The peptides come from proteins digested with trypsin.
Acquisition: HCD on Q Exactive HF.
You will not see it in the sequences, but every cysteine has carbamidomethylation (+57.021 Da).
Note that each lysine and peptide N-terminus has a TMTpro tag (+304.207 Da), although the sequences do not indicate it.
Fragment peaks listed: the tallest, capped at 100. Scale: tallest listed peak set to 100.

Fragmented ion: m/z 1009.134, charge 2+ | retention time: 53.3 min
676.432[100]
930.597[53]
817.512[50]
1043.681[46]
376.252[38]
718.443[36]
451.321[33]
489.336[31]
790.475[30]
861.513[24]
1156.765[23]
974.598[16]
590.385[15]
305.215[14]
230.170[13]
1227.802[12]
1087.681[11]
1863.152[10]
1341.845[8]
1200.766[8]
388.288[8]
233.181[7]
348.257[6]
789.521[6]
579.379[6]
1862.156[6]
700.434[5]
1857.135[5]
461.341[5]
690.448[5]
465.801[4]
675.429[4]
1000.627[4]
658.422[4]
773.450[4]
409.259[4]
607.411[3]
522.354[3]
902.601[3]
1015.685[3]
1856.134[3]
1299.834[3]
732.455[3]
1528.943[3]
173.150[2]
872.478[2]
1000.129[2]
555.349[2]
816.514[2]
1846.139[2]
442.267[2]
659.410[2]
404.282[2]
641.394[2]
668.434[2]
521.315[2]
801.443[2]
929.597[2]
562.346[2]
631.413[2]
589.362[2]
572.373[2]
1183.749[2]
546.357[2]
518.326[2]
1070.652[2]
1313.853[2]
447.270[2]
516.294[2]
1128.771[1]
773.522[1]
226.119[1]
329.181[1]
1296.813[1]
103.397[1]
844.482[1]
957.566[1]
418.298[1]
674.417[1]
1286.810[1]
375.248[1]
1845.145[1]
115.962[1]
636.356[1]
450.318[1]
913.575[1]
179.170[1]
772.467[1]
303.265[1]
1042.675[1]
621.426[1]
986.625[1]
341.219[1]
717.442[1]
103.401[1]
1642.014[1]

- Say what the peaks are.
  451.321 is y1; 579.379 is y2; 676.432 is y3; 790.475 is y4; 861.513 is y5; 974.598 is y6; 1087.681 is y7; 1200.766 is y8; 1299.834 is y9; 1528.943 is y11; 1642.014 is y12; 376.252 is b1; 489.336 is b2; 590.385 is b3; 718.443 is b4; 817.512 is b5; 930.597 is b6; 1043.681 is b7; 1156.765 is b8; 1227.802 is b9; 1341.845 is b10; 658.422 is y3-H2O; 659.410 is y3-NH3; 772.467 is y4-H2O; 773.450 is y4-NH3; 844.482 is y5-NH3; 957.566 is y6-NH3; 1070.652 is y7-NH3; 1183.749 is y8-NH3; 572.373 is b3-H2O; 700.434 is b4-H2O; 913.575 is b6-NH3; 348.257 is a1; 461.341 is a2; 690.448 is a4; 789.521 is a5; 902.601 is a6; 1015.685 is a7; 1128.771 is a8; 1313.853 is a10; 1000.129 is p-H2O^2; 1000.627 is p-NH3^2; 226.119 is PQ internal; 329.181 is TQV internal; 341.219 is QVL internal; 442.267 is ITQV internal; 305.215 is intact tag

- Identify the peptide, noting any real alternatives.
  AITQVLLLANPQK
Posterior probability: 0.99

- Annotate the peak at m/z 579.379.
  mz=579.379; ion=y2; description=the last 2 residues (QK), charge 1+